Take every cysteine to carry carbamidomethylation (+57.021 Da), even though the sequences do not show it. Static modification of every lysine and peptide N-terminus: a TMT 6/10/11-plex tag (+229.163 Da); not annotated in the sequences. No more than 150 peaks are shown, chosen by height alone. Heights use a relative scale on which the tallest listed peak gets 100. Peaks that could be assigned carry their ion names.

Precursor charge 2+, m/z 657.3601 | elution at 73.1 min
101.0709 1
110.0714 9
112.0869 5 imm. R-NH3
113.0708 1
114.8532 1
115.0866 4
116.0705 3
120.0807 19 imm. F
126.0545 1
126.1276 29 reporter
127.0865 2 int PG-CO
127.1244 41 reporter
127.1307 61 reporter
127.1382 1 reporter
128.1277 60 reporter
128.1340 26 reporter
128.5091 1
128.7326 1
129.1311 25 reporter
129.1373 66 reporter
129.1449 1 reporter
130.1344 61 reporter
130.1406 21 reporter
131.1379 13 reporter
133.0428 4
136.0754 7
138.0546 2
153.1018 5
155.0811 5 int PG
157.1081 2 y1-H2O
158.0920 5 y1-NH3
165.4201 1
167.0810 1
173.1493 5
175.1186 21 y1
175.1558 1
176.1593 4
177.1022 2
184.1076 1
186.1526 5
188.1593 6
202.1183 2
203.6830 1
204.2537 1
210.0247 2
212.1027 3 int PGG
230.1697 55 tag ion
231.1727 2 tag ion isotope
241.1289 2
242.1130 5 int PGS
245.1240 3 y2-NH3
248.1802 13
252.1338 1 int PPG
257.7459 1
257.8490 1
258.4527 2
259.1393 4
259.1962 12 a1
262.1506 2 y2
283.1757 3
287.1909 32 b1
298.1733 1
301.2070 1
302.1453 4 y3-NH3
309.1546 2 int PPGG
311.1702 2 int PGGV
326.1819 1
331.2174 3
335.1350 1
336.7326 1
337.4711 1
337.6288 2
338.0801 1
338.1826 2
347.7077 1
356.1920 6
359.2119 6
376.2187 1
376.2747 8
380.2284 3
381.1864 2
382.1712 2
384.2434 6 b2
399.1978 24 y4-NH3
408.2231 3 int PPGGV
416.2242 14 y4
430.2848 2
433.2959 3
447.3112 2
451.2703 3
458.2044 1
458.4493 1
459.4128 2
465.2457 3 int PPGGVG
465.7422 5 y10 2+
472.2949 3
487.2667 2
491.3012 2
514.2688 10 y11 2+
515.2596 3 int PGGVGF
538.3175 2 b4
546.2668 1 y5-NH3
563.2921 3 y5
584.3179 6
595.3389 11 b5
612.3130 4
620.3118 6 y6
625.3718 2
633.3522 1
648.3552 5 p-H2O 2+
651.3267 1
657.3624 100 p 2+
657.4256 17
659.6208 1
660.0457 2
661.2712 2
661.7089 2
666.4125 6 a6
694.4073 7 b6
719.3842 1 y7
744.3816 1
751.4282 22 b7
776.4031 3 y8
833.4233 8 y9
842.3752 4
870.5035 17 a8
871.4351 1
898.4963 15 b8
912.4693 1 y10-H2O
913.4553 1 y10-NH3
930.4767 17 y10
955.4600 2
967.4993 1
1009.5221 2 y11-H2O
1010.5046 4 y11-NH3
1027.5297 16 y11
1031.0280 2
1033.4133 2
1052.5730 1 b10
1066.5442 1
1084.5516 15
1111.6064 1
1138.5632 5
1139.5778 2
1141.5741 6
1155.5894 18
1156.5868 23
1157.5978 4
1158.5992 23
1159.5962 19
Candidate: GPPGGVGFPGSR
Confidence: high, 99%
Modified residues: only the fixed ones | Calculated mass: 1312.7091 Da | Mass error: -2.6 ppm | Intensity explained: 73% | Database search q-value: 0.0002 | Measured neutral mass: 1312.706 Da | Order taken from the database: P9-G10

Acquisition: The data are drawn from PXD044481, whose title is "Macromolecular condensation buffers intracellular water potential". The sample analysed here came from Mus musculus. Experimental condition: material: primary lung fibroblasts; tmt channels: control, hypoosmotic, hyperosmotic, low temperature, high temperature (duplicates) mixed in one run. The sample was digested using trypsin. Fragmentation by HCD; spectra measured on Q Exactive.